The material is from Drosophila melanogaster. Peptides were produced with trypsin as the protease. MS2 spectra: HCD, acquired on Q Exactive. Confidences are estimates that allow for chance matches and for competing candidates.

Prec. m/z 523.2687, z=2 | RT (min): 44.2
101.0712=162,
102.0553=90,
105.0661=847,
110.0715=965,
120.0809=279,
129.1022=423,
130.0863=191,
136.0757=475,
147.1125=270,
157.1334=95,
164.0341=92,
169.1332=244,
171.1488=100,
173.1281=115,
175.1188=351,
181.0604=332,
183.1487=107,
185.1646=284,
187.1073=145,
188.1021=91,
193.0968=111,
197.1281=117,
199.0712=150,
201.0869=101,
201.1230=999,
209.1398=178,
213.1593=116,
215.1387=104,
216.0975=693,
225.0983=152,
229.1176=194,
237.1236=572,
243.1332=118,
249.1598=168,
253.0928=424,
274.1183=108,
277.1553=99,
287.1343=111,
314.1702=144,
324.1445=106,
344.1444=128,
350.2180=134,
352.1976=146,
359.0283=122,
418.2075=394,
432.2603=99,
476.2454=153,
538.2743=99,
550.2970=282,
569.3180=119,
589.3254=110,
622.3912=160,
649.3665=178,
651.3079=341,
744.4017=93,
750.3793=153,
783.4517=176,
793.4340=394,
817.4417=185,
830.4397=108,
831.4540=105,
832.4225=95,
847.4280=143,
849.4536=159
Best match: none found
Precursor neutral mass: 1044.523 Da